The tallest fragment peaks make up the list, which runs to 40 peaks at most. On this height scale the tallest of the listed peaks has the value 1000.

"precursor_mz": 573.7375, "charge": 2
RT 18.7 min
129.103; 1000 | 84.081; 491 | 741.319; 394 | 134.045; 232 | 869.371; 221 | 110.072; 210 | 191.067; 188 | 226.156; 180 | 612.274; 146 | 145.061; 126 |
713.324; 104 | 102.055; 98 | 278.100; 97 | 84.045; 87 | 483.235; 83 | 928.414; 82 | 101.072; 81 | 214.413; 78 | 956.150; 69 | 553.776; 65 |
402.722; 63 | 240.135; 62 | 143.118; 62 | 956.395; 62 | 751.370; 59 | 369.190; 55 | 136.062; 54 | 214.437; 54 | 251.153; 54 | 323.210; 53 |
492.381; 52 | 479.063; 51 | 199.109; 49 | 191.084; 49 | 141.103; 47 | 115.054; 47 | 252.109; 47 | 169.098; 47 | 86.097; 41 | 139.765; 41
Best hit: (pyro)-QTRNEEQSGD
Probability: 0.99
Mods: cyclisation to pyroglutamate on the N-terminus | Error: +1.7 ppm | Explained intensity: 38% | Bonds covered: 7 of 9 | Protein: Filaggrin (FLG, P20930) | Taxon: Homo sapiens | Neutral mass: 1145.460 Da
Peak identities: y1 = 134.05, y2 = 191.07, y3 = 278.10, b3 = 369.19, b4 = 483.24, b5 = 612.27, b6 = 741.32, b7 = 869.37, b8 = 956.40, a1 = 84.05, a6 = 713.32, a8 = 928.41, imm Q = 101.07, imm E = 102.06

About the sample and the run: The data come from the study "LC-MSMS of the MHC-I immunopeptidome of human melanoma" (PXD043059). Sample source (organism): Homo sapiens. Recorded for this sample: extract: MHC class I immunoprecipitated peptides. The peptides were not produced by a protease digestion step. The measurements were made on orbitrap.